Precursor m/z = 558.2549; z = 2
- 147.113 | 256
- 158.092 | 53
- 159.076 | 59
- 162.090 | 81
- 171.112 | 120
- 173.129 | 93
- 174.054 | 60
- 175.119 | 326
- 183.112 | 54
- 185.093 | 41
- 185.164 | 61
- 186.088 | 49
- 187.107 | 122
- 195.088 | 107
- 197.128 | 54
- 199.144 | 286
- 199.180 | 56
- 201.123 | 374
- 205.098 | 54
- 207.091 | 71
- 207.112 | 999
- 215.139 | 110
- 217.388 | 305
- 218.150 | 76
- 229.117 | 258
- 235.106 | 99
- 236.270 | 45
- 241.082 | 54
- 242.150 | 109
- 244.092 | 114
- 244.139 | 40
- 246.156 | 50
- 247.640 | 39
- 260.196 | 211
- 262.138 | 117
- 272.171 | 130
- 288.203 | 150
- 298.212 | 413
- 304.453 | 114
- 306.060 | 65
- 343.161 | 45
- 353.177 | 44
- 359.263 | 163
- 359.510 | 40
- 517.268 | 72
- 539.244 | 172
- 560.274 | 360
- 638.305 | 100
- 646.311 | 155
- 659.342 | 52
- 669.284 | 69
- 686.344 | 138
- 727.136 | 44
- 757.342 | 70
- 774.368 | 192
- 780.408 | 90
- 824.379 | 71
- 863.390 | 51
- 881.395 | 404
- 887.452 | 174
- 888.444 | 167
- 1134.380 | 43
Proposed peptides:
* SFGGEVSW(+3.99)DK, probability 90%
Modifications: oxidation to kynurenine on W8
Molecular formula: C49H70N12O18
Theoretical neutral mass: 1114.4931 Da
Backbone bonds with an ion: 6 of 9
From protein: Pescadillo homolog (PES1, O00541)
Explained peaks: y1 = 147.11, a2 = 207.11, b2 = 235.11, int(GGE) = 244.09, y2 = 262.14, int(GGEV) = 343.16, y4 = 539.24, y5 = 638.31, y7 = 824.38, y8-H2O = 863.39, y8 = 881.40

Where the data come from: Origin (species): Homo sapiens. Experimental condition: material: cells; extract: streptavidin pull-down of biotinylated proteins. Proteins were subjected to digestion with trypsin. MS/MS acquired on Q Exactive HF. Fragment m/z values are singly charged equivalents where a charge could be assigned, and as recorded otherwise.